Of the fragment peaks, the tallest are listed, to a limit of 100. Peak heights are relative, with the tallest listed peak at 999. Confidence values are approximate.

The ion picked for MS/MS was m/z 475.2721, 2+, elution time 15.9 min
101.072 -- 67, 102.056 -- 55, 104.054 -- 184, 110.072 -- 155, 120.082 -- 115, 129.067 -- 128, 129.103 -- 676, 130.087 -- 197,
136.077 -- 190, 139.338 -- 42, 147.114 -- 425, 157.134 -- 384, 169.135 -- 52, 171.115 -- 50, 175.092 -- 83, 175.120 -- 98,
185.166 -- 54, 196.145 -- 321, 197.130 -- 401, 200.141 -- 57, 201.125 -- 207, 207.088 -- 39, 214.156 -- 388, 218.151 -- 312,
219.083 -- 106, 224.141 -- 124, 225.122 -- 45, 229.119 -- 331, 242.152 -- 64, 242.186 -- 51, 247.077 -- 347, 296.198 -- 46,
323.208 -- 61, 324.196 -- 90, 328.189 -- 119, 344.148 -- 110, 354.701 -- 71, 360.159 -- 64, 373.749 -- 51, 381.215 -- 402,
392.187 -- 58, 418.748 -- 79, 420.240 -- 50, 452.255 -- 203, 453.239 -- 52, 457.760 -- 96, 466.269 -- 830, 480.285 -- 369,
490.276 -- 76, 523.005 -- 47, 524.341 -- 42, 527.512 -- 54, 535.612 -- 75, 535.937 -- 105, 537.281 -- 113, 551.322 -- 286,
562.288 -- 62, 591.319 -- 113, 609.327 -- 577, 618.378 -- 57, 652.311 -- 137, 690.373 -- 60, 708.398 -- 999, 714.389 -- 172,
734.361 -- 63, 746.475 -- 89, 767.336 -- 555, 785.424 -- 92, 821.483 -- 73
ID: QIVEVYAK [99%]
Mods: none
Chemical formula: C44H72N10O13
Calculated monoisotopic mass: 948.5280 Da
Precursor error: +1.7 ppm
Backbone bonds with an ion: 7 of 7
Stretches of unproven order: none
Fragment assignments: 101.072 a1 | 102.056 immonium E | 129.103 y1-H2O | 130.087 y1-NH3 | 136.077 immonium Y | 147.114 y1 | 200.141 y2-H2O | 201.125 y2-NH3 | 214.156 a2 | 218.151 y2 | 224.141 b2-H2O | 225.122 b2-NH3 | 229.119 VE internal | 242.152 b2 | 323.208 b3-H2O | 324.196 b3-NH3 | 328.189 VEV internal | 354.701 y6++ | 381.215 y3 | 392.187 EVY internal | 452.255 b4-H2O | 453.239 b4-NH3 | 466.269 prec-H2O++ | 480.285 y4 | 551.322 b5-H2O | 591.319 y5-H2O | 609.327 y5 | 708.398 y6 | 714.389 b6-H2O | 785.424 b7-H2O | 821.483 y7

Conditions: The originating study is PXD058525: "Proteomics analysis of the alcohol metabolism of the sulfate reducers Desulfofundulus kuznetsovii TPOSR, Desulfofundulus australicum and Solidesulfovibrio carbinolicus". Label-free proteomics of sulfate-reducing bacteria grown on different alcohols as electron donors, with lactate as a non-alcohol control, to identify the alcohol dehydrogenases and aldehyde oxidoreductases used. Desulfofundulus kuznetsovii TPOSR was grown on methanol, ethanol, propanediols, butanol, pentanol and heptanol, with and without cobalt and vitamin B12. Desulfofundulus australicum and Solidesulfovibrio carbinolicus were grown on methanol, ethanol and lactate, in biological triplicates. Recorded for this sample: material: cells; genotype: wild type; treatment: electron donor: ethanol; dose: 20 mM; medium: sulfate basal medium with cobalt and vitamin B12; time: mid-exponential phase. Cleavage enzyme: trypsin. Spectra were acquired by HCD fragmentation; the instrument was Orbitrap Exploris 480.